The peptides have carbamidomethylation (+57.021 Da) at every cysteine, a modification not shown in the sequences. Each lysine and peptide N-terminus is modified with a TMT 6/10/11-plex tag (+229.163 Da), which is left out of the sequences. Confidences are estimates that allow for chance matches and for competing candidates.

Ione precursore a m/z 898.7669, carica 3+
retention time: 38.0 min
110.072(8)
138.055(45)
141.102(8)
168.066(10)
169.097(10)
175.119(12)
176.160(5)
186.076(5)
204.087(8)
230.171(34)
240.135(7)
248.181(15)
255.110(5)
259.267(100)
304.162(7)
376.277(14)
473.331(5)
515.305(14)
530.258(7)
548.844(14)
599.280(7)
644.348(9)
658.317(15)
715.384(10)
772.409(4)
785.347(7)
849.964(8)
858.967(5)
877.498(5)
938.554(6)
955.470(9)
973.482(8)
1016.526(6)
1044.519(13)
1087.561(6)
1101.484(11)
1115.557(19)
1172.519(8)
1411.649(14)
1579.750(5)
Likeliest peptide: GLN[Deamidated]EAGGGSAAPAPAAASQTGESSYSR [strong, 95%]
Modifications: deamidation on N3
Error: +2.1 ppm
Intensity explained: 40%
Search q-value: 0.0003
Protein match: Sulfite reductase [NADPH] flavoprotein alpha-component (cysJ, O32214)
Protein's organism: Bacillus subtilis
Measured neutral mass: 2693.279 Da
Peaks accounted for:
* 175.12 = y1
* 230.17 = whole tag
* 240.14 = int AAP
* 515.31 = b3
* 599.28 = y5
* 644.35 = b4
* 715.38 = b5
* 772.41 = b6
* 785.35 = y7
* 955.47 = b9-H2O
* 973.48 = b9
* 1016.53 = a10
* 1044.52 = b10
* 1087.56 = a11
* 1101.48 = y10
* 1115.56 = b11
* 1172.52 = y11
* 1411.65 = y14
* 1579.75 = y16

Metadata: Sample source (organism): Bacillus subtilis PY79. Sample details: strain: PY79; material: mature spores; extract: high pH reversed-phase peptide fraction; fraction: 1. enzyme=trypsin. Acquisition was done on Orbitrap Fusion.